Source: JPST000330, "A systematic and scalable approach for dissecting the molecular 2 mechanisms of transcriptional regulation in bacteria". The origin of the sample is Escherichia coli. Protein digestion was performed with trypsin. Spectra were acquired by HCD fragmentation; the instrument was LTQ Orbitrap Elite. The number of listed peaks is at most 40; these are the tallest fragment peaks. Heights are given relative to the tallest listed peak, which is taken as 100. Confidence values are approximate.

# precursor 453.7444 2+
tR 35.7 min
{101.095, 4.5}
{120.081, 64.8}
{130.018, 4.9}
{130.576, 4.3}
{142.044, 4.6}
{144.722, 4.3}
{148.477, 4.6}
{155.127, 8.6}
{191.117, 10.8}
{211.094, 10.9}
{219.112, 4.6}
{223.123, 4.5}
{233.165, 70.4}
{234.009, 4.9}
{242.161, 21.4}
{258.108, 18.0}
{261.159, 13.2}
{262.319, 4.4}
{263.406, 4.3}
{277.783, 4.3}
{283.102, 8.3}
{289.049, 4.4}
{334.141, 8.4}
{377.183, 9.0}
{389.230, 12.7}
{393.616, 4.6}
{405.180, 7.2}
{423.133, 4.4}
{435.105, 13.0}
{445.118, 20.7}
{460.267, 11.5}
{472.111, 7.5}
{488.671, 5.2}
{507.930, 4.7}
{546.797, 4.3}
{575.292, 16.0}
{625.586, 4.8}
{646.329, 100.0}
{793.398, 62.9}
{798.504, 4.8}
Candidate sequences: {"LFADAFSK[Label:13C(6)15N(2)]": 0.99}
Explained intensity: 73%; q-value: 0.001; From protein: Modulator of FtsH protease HflC (hflC, P0ABC5); Position in protein: 282-289; Observed mass: 905.474 Da; Residues whose order the peaks leave open: none
Fragment annotation: 120.081 -> imm. F; 155.127 -> y(1); 191.117 -> int. FA-CO; 219.112 -> int. FA; 233.165 -> a(2); 242.161 -> y(2); 258.108 -> int. ADA; 261.159 -> b(2); 334.141 -> int. FAD; 389.230 -> y(3); 405.180 -> int. FADA; 460.267 -> y(4); 575.292 -> y(5); 646.329 -> y(6); 793.398 -> y(7)